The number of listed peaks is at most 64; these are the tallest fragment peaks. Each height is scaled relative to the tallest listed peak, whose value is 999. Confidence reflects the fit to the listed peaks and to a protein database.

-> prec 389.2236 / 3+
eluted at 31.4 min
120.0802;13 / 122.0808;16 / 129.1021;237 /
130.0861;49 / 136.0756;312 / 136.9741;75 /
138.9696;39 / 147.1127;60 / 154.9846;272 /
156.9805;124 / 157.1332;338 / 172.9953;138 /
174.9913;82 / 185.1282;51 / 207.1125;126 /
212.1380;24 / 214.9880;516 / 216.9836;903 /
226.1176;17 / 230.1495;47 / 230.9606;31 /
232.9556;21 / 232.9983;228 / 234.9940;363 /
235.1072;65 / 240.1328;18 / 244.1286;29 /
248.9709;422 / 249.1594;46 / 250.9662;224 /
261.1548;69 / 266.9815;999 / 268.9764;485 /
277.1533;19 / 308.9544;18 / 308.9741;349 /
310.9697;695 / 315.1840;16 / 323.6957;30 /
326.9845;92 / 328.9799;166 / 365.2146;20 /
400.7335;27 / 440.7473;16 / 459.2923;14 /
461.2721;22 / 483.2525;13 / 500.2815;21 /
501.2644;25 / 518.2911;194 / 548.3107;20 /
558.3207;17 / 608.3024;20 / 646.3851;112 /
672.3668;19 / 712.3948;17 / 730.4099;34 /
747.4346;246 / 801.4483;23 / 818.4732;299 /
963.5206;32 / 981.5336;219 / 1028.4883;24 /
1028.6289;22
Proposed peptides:
  ALYATKGSLNK | high, 99%
Calculated monoisotopic mass: 1164.6503 Da; Precursor mass error: -1.1 ppm; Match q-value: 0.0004; Organism: Homo sapiens; Precursor neutral mass: 1164.649 Da; Order not shown by the fragments: A1-L2, S8-L9
Peak labels: 129.10: y1-H2O+, 130.09: y1-NH3+, 136.08: immonium Y, 147.11: y1+, 157.13: a2+, 185.13: b2+, 244.13: y2-NH3+, 261.15: y2+, 315.18: y6-NH3++, 323.70: y6++, 365.21: y7-H2O++, 400.73: y8-H2O++, 461.27: y4+, 500.28: y5-H2O+, 501.26: y5-NH3+, 518.29: y5+, 646.39: y6+, 730.41: y7-NH3+, 747.43: y7+, 801.45: y8-NH3+, 818.47: y8+, 963.52: y9-H2O+, 981.53: y9+

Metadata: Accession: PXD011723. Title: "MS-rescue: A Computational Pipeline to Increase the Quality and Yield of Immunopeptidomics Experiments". Species of origin: Homo sapiens. Measurement was carried out with no protease digestion. MS/MS acquired on Orbitrap Fusion Lumos.